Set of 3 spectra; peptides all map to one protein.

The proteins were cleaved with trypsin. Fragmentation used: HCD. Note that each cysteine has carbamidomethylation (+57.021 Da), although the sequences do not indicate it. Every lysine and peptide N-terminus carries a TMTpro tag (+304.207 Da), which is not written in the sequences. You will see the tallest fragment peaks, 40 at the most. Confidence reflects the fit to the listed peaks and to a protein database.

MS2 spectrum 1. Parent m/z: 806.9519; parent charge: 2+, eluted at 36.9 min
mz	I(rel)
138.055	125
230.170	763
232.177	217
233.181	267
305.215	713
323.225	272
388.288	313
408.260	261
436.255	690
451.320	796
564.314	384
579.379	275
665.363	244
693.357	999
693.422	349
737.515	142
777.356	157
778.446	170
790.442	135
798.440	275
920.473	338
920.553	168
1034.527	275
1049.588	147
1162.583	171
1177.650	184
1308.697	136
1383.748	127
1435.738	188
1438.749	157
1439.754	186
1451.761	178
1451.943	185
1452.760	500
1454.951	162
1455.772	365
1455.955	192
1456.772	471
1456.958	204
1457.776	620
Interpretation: MQEINNQK, probability 99%
Ion assignments: 693.357: b(3) | 451.320: y(1) | 305.215: cleaved tag | 436.255: b(1) | 564.314: b(2) | 693.422: y(3) | 579.379: y(2) | 798.440: prec-NH3++ | 1034.527: b(6) | 408.260: a(1) | 665.363: a(3) | 1177.650: y(7) | 1162.583: b(7) | 920.553: y(5) | 1049.588: y(6) | 790.442: y(4)-NH3

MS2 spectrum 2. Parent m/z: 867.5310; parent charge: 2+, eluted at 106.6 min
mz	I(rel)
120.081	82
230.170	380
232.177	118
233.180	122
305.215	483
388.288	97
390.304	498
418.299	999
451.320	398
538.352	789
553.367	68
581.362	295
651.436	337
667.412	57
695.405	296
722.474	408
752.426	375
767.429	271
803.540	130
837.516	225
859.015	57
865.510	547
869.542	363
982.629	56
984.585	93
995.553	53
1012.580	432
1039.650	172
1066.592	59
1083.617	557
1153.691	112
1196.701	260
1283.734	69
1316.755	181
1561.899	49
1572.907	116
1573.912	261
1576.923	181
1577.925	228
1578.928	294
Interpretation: IYNGLFAISK, probability 99%
Ion assignments: 418.299: b(1) | 538.352: y(2) | 1083.617: b(7) | 865.510: b(5) | 390.304: a(1) | 305.215: cleaved tag | 1012.580: b(6) | 722.474: y(4) | 451.320: y(1) | 752.426: b(4) | 869.542: y(5) | 651.436: y(3) | 695.405: b(3) | 581.362: b(2) | 1196.701: b(8) | 837.516: a(5) | 1316.755: y(9) | 1039.650: y(7) | 1153.691: y(8) | 984.585: a(6) | 120.081: imm F | 1283.734: b(9) | 553.367: a(2) | 1066.592: b(7)-NH3 | 859.015: prec-NH3++ | 667.412: a(3) | 982.629: y(6) | 995.553: b(6)-NH3

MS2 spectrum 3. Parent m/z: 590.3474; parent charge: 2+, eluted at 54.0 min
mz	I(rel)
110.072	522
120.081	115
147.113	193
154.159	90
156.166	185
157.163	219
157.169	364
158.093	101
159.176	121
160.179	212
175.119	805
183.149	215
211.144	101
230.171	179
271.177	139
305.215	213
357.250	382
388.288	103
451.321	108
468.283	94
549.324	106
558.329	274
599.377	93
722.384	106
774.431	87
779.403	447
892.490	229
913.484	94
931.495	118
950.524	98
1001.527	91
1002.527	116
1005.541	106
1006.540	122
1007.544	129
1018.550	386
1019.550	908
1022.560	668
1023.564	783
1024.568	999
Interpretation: TNAMGLIR, probability 99%
Ion assignments: 175.119: y(1) | 779.403: b(5) | 892.490: b(6) | 305.215: cleaved tag | 271.177: y(2)-NH3 | 722.384: b(4) | 158.093: y(1)-NH3 | 774.431: y(7)

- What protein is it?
  Kinesin-like protein KIF14 (KIF14, Q15058, Homo sapiens).